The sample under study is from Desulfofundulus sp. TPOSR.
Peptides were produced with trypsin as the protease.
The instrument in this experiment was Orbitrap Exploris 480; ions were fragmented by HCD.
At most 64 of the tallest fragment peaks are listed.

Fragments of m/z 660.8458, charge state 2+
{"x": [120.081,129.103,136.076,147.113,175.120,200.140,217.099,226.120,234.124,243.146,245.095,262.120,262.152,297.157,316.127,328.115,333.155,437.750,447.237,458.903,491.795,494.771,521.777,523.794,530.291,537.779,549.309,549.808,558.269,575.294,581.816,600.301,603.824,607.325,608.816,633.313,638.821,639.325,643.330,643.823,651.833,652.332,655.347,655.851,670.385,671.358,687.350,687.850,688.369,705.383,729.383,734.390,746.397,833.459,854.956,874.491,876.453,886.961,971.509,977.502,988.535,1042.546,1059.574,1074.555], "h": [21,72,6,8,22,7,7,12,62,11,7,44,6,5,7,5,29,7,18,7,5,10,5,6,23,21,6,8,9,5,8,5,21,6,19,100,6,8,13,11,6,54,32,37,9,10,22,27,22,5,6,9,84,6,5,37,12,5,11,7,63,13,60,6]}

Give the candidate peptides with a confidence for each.
NFANKIWNASR
Conf.: high, 99%

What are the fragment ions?
y5 633.313; y6 746.397; y8 988.535; a2 234.124; y9 1059.574; parent-17^2+ 652.332; b2 262.120; y7 874.491; b3 333.155; y9^2+ 530.291; y1 175.120; imm F 120.081; y10^2+ 603.824; y4 447.237; y9-17 1042.546; y8-17 971.509; int NK 243.146; b6-17 671.358; y8^2+ 494.771; b5-17 558.269; y7^2+ 437.750; b2-17 245.095; b3-17 316.127; y2 262.152; y9-17^2+ 521.777; b5 575.294

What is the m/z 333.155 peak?
The peak at m/z 333.155 is b3: the first 3 residues (NFA), charge 1+.

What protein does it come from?
Valine--tRNA ligase (valS, A0A6N7IU02, Desulfofundulus thermobenzoicus), residues 576 to 586; number of other genes with the same peptide: 1.

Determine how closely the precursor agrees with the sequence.
The theoretical value, m/z 660.8440, yields a relative error of +2.7 ppm.

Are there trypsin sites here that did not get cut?
The missed-cleavage count is 1, with no cut after K5.